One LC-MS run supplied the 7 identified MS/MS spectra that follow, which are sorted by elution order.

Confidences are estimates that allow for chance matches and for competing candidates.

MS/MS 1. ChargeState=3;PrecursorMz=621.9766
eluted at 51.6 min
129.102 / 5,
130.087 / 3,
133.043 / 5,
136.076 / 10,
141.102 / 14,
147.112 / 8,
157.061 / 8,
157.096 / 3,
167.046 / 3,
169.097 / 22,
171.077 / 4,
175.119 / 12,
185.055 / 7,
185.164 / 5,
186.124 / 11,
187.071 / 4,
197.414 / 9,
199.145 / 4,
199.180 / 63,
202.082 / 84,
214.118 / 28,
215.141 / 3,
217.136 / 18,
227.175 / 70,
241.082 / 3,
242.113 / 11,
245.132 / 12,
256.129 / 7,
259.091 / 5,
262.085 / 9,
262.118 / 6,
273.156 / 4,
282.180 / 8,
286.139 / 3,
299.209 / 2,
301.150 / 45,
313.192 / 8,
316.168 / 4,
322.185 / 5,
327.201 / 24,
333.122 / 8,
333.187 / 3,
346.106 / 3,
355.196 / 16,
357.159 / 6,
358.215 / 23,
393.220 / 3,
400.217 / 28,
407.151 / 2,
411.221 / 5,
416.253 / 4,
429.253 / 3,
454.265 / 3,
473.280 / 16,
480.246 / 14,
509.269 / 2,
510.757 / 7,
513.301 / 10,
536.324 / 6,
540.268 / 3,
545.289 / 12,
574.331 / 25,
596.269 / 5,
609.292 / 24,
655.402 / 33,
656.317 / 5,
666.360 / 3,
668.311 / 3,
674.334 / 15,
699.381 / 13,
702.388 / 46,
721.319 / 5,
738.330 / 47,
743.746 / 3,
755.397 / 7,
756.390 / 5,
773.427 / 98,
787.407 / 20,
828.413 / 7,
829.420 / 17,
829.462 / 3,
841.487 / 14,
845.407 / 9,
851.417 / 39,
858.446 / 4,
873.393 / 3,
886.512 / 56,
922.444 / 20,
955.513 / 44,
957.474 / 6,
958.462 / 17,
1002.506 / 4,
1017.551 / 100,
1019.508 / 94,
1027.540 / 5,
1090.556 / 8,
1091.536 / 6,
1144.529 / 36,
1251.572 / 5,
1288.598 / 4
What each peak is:
y1 +K	147.11
y3 +M(+15.99)V	393.22
y4 +S	480.25
y5 +E	609.29
y6 +E	738.33
y7 +L	851.42
y8 +A	922.44
y9 +P	1019.51
y10 +A	1090.56
b2 +SN	202.08
b3 +V	301.15
b4 +V	400.22
b5 +I	513.30
b8 +TC(+57.02)A	845.41
y1-H2O	129.10
y1-NH3	130.09
y4-CH4SO	416.25
y5-CH4SO	545.29
y6-CH4SO	674.33
y6-NH3	721.32
y9-CH4SO	955.51
b2-NH3	185.06
a3	273.16
int. PAL	282.18
int. TC(+57.02)A	333.12
int. PALE	411.22
int. PALEE	540.27
immonium C(cam)	133.04
Rank 1: SNVVITC(+57.02)APALEESM(+15.99)VK
Probability correct: 99%
Modified residues: carbamidomethylation on C7 and oxidation on M15
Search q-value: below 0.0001
From protein: Presequence protease, mitochondrial (SMACR_03974, A0A8S9A2H5)
Order taken from the database: S1-N2, T6-C7, M15-V16
Likely interfering peptide: LIMLAQTGQLR [z=2] - y1 175.12, b2 227.18, b3 358.22, y4 473.28, y5 574.33, y6 702.39, y7 773.43, y8 886.51, y9 1017.55

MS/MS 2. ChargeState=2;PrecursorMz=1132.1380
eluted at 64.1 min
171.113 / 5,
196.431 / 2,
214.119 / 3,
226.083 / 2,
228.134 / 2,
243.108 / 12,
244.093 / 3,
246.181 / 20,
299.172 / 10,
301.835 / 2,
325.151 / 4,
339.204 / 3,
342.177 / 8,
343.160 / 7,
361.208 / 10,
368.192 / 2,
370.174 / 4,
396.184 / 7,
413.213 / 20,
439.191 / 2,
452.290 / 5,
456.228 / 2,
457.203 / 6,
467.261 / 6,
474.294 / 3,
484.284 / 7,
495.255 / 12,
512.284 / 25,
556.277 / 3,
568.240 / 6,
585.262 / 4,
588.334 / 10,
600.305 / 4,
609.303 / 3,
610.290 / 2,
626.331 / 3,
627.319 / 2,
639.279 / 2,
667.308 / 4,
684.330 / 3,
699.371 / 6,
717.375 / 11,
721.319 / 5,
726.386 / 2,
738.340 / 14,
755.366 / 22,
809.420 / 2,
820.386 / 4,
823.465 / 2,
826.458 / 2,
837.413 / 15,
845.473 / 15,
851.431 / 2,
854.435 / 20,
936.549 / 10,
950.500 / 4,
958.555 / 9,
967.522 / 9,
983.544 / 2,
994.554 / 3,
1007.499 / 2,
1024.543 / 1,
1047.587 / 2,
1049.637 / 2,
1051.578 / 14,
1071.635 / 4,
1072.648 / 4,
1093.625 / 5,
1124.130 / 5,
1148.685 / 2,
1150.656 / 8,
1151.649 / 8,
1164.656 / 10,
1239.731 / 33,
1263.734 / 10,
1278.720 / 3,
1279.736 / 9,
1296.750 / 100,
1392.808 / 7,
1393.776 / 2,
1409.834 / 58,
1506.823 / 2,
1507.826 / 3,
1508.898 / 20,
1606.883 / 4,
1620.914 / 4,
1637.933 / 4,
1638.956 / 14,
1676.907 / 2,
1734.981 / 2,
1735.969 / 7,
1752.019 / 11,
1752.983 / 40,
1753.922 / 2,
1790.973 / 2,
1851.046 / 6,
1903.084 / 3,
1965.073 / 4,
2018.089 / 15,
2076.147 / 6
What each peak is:
y2 +VK	246.18
y3 +D	361.21
y4 +I	474.29
y5 +N	588.33
y6 +E	717.38
y7 +K	845.47
y8 +I	958.56
y9 +L	1071.64
y11 +PA	1239.73
y12 +G	1296.75
y13 +I	1409.83
y14 +V	1508.90
y15 +E	1637.93
y17 +VN	1851.05
y18 +N	1965.07
b2 +AV	171.11
b3 +Q	299.17
b4 +N	413.21
b5 +V	512.28
b6 +N	626.33
b7 +E	755.37
b8 +V	854.44
b9 +I	967.52
b10 +G	1024.54
b18	1903.08
b19 +D	2018.09
y6-H2O	699.37
y12-NH3	1279.74
y13-NH3	1392.81
y15-NH3	1620.91
y16-NH3	1734.98
y19-NH3	2076.15
b4-NH3	396.18
b5-NH3	495.26
b6-NH3	609.30
b7-NH3	738.34
b8-NH3	837.41
b9-NH3	950.50
a5	484.28
int. NV	214.12
int. NE-H2O	226.08
int. VQ	228.13
int. QN	243.11
int. NE	244.09
int. VNE-H2O	325.15
int. IGPA	339.20
int. VQN	342.18
int. VNE	343.16
int. NVNE	457.20
y9 iso1	1072.65
Rank 1: AVQNVNEVIGPALIKENIDVK
Probability correct: 99%
Modified residues: none
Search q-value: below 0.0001
From protein: Enolase (SMACR_00379, A0A8S8ZQ61)
Order taken from the database: A1-V2, P11-A12, V20-K21

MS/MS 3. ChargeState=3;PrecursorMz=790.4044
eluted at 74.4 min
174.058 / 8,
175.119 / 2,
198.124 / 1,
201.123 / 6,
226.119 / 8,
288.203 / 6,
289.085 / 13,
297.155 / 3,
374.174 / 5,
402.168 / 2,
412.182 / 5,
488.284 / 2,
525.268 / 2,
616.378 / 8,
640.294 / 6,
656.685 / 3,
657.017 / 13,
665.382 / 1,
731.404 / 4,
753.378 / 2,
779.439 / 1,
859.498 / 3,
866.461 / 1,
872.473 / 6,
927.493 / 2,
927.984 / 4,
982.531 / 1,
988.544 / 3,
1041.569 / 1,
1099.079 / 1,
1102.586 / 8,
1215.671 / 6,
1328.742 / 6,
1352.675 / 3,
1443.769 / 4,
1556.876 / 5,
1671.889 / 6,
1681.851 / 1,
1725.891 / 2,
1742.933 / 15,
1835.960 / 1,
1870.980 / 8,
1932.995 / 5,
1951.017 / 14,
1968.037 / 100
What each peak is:
y1 +R	175.12
y2 +L	288.20
y4 +AE	488.28
y5 +K	616.38
y6 +D	731.40
y7 +K	859.50
y8 +E	988.54
y9 +N	1102.59
y10 +L	1215.67
y11 +L	1328.74
y12 +D	1443.77
y13 +L	1556.88
y14 +D	1671.89
y15 +A	1742.93
y16 +Q	1870.98
y17 +P	1968.04
y17+++	656.69
b1 +(+42.01)-M	174.06
b2 +D	289.09
b3 +I	402.17
y15-NH3	1725.89
y16-NH3++	927.49
y17-NH3	1951.02
a3	374.17
int. PQ-CO	198.12
int. PQ	226.12
int. PQA	297.16
int. PQAD	412.18
int. PQADL	525.27
int. PQADLD	640.29
Rank 1: (+42.01)-MDIPQADLDLLNEKDKAELR
Probability correct: 99%
Modified residues: acetylation on the N-terminus
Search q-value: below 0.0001
From protein: Mitochondrial import inner membrane translocase subunit (SMACR_07092, A0A8S8ZPA7)
Order taken from the database: A17-E18

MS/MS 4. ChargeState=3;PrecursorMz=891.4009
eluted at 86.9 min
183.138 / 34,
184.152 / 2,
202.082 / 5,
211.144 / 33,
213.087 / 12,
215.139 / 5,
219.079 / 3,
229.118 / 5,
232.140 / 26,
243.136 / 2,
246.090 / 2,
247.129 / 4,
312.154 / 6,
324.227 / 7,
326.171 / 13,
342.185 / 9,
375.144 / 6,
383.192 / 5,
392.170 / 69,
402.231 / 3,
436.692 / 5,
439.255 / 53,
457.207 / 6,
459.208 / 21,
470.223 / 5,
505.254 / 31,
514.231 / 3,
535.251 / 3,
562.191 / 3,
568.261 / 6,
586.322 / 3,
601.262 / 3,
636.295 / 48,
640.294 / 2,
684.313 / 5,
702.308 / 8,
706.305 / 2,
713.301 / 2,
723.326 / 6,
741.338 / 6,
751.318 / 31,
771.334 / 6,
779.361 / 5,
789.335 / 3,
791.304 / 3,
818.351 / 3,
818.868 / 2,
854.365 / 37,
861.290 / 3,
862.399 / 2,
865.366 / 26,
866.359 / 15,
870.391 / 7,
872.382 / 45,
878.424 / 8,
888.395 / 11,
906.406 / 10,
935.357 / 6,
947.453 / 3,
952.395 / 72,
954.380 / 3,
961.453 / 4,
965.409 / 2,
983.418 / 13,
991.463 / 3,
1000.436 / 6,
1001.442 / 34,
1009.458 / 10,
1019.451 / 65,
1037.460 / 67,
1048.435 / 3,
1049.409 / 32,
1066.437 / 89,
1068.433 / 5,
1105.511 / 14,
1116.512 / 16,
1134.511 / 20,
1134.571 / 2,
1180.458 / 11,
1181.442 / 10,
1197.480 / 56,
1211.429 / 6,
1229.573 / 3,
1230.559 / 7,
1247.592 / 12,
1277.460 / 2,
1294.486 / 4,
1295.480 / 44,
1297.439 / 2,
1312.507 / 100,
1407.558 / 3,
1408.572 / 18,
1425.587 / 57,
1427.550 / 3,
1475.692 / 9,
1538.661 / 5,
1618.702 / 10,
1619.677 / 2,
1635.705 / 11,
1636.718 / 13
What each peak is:
y2 +GR	232.14
y3 +C(+57.02)	392.17
y4 +I	505.25
y5 +M	636.30
y6 +D	751.32
y7 +N	865.37
y8 +S	952.40
y9 +N	1066.44
y10 +M	1197.48
y11 +D	1312.51
y12 +I	1425.59
y12++	713.30
y13 +I	1538.66
y14 +P	1635.71
b3 +MPI	342.19
b4 +D	457.21
b5 +G	514.23
b6 +S	601.26
b7 +T	702.31
b8 +S	789.34
b10 +TF	1037.46
b11 +P	1134.51
b12 +I	1247.59
b14 +ID	1475.69
y3-NH3	375.14
y8-NH3	935.36
y9-H2O	1048.44
y9-NH3	1049.41
y10-NH3	1180.46
y11-H2O	1294.49
y11-NH3	1295.48
y12-H2O	1407.56
y12-NH3	1408.57
y14-NH3	1618.70
b8-H2O	771.33
b9-H2O	872.38
b10-H2O	1019.45
b11-H2O	1116.51
b12-H2O	1229.57
a10	1009.46
int. NS	202.08
int. PI	211.14
int. ID	229.12
int. MN	246.09
int. PII	324.23
int. PID	326.17
int. PIDG	383.19
int. PIID	439.26
int. PIDGS	470.22
y14 iso1	1636.72
Rank 1: MPIDGSTSTFPIIDMNSNDMIC(+57.02)GR
Probability correct: 98%
Modified residues: carbamidomethylation on C22
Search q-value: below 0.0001
From protein: lytic cellulose monooxygenase (C4-dehydrogenating) (SMACR_01808, A0A8S9A2X0)
Order taken from the database: M1-I3, T9-F10, G23-R24

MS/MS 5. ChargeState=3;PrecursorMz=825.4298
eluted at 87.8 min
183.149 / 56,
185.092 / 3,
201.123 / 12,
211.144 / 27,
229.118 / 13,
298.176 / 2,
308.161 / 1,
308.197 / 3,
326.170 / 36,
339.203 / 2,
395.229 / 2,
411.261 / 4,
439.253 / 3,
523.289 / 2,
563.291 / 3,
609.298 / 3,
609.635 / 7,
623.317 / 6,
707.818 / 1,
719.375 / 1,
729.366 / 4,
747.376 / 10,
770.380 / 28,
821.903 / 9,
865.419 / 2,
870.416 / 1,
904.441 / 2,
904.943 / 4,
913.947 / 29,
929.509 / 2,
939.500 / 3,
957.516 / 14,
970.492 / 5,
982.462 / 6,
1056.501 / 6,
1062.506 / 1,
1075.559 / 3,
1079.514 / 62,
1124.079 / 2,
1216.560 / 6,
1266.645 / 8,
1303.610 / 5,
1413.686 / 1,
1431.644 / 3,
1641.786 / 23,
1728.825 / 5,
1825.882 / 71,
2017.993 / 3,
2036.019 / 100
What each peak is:
y5	623.32
y6 +F	770.38
y8 +PD	982.46
y9 +P	1079.51
y10 +H	1216.56
y11 +S	1303.61
y12 +Q	1431.64
y14 +PL	1641.79
y15 +S	1728.83
y16 +P	1825.88
y18 +PL	2036.02
b2 +DL	229.12
b3 +P	326.17
b4 +I	439.25
y12-NH3++	707.82
y16-H2O++	904.44
y16-NH3++	904.94
y18-H2O	2017.99
b3-H2O	308.16
a2	201.12
a3	298.18
a4	411.26
int. LP-CO	183.15
int. PS	185.09
int. LP	211.14
int. PIP	308.20
int. PLQ	339.20
int. PLPS	395.23
int. PSPLQ	523.29
int. PLQSH	563.29
Rank 1: DLPIPLPSPLQSHPPDFPTYSR
Probability correct: 99%
Modified residues: none
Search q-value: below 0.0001
From protein: Uncharacterized protein (SMACR_09407, A0A8S8ZQN1)
Order taken from the database: D1-L2, P5-L6, P9-L10, P15-D16, P18-R22

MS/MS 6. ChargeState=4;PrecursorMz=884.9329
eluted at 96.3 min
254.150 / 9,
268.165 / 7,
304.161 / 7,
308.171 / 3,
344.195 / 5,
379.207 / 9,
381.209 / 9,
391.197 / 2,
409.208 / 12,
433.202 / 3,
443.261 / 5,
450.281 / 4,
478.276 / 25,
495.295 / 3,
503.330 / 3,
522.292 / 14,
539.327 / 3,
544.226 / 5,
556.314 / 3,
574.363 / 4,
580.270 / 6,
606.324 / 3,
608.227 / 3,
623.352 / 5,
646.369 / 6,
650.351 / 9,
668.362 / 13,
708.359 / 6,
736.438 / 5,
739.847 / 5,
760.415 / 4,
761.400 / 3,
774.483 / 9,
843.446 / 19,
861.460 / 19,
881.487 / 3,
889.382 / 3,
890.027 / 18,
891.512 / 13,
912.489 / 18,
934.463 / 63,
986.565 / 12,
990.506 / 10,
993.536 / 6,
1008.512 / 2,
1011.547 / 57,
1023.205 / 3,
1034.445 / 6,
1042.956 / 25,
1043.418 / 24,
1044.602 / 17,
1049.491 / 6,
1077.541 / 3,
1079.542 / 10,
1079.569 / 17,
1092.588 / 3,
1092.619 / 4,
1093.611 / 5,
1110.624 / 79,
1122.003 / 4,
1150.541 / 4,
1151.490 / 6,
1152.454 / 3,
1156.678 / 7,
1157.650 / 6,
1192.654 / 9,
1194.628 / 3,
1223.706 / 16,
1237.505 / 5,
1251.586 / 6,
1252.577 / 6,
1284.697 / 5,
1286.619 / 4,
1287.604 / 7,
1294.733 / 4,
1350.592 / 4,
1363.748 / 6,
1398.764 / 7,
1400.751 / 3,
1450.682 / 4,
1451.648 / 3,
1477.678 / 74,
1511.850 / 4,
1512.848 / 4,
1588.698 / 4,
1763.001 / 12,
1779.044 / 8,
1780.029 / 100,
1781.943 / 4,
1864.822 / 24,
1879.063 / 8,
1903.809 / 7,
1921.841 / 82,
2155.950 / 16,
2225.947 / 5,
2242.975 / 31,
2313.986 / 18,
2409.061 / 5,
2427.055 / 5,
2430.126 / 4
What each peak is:
y2 +ER	304.16
y3 +E	433.20
y4 +F	580.27
y5 +K	708.36
y7 +PE	934.46
y8 +D	1049.49
y9 +T	1150.54
y10 +T	1251.59
y12 +PE	1477.68
y15++ +GNE	889.38
y16 +S	1864.82
y17 +G	1921.84
y18++ +Y	1042.96
y19 +A	2155.95
y20 +S	2242.98
y20++	1122.00
y21 +A	2313.99
y22 +L	2427.06
b6	668.36
b8 +PF	912.49
b9 +V	1011.55
b10 +V	1110.62
b11 +L	1223.71
b12 +A	1294.73
y13-H2O	1588.70
y17-H2O	1903.81
y18-NH3++	1034.45
y20-NH3	2225.95
y22-H2O	2409.06
b4-H2O	409.21
b5-H2O	522.29
b6-H2O	650.35
b9-H2O	993.54
b10-H2O	1092.62
b10-NH3	1093.61
b13-H2O	1363.75
int. PFV	344.20
int. PETTD	544.23
Rank 1: EPSILQPFVVLASAYGSGNEPETTDPEKFEER
Probability correct: 99%
Modified residues: none
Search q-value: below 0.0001
From protein: Glutamate synthase [NADH] (SMACR_02431, A0A8S8ZNE8)
Order taken from the database: E1-Q6, P7-F8, G18-E20, P21-E22, P26-E27, E31-R32

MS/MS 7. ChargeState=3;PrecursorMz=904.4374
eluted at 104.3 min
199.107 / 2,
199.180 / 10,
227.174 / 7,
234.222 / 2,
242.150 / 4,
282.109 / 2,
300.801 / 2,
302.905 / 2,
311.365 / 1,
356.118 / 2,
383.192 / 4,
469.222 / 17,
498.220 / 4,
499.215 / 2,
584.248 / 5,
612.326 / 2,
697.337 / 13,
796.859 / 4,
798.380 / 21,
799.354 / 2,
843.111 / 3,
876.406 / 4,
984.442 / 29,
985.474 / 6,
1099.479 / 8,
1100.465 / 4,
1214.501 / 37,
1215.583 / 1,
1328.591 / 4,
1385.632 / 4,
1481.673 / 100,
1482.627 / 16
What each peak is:
y3 +YMR	469.22
y4 +D	584.25
y5 +L	697.34
y6 +T	798.38
y7 +W	984.44
y8 +D	1099.48
y9 +D	1214.50
y12 +PGI	1481.67
b2 +LL	227.17
y13-NH3++	796.86
a2	199.18
int. LQ	242.15
int. PGID	383.19
int. PGIDD	498.22
Rank 1: LLFDAEQTALQPGIDDWTLDYMR
Probability correct: 90%
Modified residues: none
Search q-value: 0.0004
From protein: Proline dehydrogenase (SMACR_00512, A0A8S9A1R3)
Order taken from the database: F3-Q11, P12-I14, Y21-R23

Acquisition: Sample origin: Sordaria macrospora. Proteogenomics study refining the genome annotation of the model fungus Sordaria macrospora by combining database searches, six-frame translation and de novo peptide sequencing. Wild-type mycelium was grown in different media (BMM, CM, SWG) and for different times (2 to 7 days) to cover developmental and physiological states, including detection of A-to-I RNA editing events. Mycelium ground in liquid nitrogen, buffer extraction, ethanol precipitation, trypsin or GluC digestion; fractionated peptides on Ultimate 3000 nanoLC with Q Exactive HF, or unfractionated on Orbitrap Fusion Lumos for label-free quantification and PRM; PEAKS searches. Experimental condition: strain: R19027 (wild type); genotype: wild type; genome: PRJNA391581; material: mycelium; time: 7 days; medium: BMM liquid medium; method: trypsin digestion, pH 8. The digesting enzyme was trypsin.